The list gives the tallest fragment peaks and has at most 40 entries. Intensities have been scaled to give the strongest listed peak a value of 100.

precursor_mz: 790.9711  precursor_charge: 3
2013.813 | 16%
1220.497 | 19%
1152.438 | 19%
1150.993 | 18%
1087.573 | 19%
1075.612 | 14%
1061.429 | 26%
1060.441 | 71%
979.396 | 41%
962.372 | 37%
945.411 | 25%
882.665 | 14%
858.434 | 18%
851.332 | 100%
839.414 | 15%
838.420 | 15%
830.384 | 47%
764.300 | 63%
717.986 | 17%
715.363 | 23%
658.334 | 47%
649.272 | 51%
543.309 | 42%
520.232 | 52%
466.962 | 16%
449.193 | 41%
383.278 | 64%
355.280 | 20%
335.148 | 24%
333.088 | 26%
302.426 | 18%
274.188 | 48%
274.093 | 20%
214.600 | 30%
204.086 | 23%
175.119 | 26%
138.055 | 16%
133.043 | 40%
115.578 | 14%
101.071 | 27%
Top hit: RLLC(cam)N(deam)GDN(deam)DC(cam)GDQSDEANC(cam)R
P(correct): 99%
Modifications: carbamidomethylation on C4, deamidation on N5, deamidation on N8, carbamidomethylation on C10 and carbamidomethylation on C19 | Chemical formula: C87H139N31O41S3 | Error: +0.3 ppm | Intensity explained: 69% | Bond coverage: 15 of 19 | From protein: Complement component C8 beta chain (C8B, P07358)
Peaks accounted for:
2013.813 | 16% <unknown>
1220.497 | 19% <unknown>
1152.438 | 19% <unknown>
1150.993 | 18% <unknown>
1087.573 | 19% <unknown>
1075.612 | 14% <unknown>
1061.429 | 26% <unknown>
1060.441 | 71% <b9>
979.396 | 41% <y8>
962.372 | 37% <y8-NH3>
945.411 | 25% <b8>
882.665 | 14% <unknown>
858.434 | 18% <unknown>
851.332 | 100% <y7>
839.414 | 15% <unknown>
838.420 | 15% <unknown>
830.384 | 47% <b7>
764.300 | 63% <y6>
717.986 | 17% <unknown>
715.363 | 23% <b6>
658.334 | 47% <b5>
649.272 | 51% <y5>
543.309 | 42% <b4>
520.232 | 52% <y4>
466.962 | 16% <unknown>
449.193 | 41% <y3>
383.278 | 64% <b3>
355.280 | 20% <a3>
335.148 | 24% <y2>
333.088 | 26% <internal-C(cam)N(deam)G>
302.426 | 18% <unknown>
274.188 | 48% <unknown>
274.093 | 20% <unknown>
214.600 | 30% <unknown>
204.086 | 23% <unknown>
175.119 | 26% <y1>
138.055 | 16% <unknown>
133.043 | 40% <immonium C(cam)>
115.578 | 14% <unknown>
101.071 | 27% <immonium Q>

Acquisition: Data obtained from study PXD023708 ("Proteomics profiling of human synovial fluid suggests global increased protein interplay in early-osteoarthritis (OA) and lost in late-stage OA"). In terms of species, the sample is from Homo sapiens. Experimental condition: material: synovial fluid; clinical group: knee osteoarthritis. The proteins were cleaved with trypsin. The measurements used Q Exactive HF-X as the mass spectrometer and HCD for fragmentation.